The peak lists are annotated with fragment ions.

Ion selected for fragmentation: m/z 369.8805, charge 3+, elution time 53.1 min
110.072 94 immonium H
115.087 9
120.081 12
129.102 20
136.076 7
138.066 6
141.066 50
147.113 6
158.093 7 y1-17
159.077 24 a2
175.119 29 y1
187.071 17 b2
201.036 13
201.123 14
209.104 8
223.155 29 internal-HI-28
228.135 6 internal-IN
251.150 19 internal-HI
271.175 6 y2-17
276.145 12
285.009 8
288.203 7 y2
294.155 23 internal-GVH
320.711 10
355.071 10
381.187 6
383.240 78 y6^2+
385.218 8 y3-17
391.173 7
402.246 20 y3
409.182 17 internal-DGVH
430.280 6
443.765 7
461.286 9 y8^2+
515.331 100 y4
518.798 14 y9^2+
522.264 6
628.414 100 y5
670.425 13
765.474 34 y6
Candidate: ADGVHIINLR
Confidence: secure
Theoretical neutral mass: 1106.6196 Da
Matched intensity: 74%
Order not shown by the fragments: G3-V4

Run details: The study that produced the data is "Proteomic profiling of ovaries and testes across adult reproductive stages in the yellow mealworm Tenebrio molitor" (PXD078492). The sample under study is from Tenebrio molitor. Sample conditions: material: ovary; time: 1 days post-eclosion. The protease used was trypsin. Peptides were fragmented with HCD and the spectra were recorded on Q Exactive HF.